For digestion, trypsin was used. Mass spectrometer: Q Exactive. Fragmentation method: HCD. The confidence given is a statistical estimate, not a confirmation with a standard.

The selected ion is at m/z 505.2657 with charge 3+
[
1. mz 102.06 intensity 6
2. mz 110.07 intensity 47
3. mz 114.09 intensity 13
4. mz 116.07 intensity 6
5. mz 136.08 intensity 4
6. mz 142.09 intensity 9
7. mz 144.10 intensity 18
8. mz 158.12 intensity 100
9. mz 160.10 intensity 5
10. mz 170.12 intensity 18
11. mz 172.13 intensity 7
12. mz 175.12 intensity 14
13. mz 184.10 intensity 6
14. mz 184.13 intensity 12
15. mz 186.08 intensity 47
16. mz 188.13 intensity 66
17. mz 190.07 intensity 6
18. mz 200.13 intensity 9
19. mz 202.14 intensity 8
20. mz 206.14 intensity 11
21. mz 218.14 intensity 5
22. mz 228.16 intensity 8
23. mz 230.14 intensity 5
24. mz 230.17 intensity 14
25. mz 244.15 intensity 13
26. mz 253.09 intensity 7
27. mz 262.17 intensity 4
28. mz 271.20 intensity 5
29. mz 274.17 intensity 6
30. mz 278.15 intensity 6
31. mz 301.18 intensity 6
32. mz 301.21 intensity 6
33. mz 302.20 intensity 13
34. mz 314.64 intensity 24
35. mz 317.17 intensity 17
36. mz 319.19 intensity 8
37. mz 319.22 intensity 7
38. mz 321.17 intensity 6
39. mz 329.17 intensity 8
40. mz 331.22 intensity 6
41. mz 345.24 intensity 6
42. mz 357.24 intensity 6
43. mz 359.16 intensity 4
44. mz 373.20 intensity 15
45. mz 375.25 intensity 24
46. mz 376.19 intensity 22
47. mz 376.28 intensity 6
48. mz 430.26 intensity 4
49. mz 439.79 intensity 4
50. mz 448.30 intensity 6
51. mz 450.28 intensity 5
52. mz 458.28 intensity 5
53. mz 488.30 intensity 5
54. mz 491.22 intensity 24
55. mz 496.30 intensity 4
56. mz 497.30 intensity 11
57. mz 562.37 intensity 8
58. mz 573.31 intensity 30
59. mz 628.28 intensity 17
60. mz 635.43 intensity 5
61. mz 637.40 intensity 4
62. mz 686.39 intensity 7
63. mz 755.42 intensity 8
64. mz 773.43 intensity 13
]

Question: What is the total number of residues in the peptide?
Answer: The peptide has 10 residues.

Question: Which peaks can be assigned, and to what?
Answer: 110.07 is immonium H, 573.31 is b2+, 314.64 is y5++, 491.22 is y4+, 376.19 is y3+, 628.28 is y5+, 175.12 is y1+, 230.17 is tag ion, 773.43 is b4+, 755.42 is b4-H2O+, 686.39 is b3+, 278.15 is b2-H2O++, 458.28 is b1+, 359.16 is y3-NH3+

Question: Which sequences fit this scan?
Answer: [+229.1629]-K[+100.0160]DLSIHDNSR
Probability correct: 90%

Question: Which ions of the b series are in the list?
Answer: b1, b2, b3 and b4.

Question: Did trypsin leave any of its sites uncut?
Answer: No.

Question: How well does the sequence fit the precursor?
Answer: Error +1.2 ppm vs. calculated m/z 505.2651.

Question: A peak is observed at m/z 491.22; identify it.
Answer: The m/z 491.22 peak is y4+, meaning the last 4 residues (DNSR), charge 1+.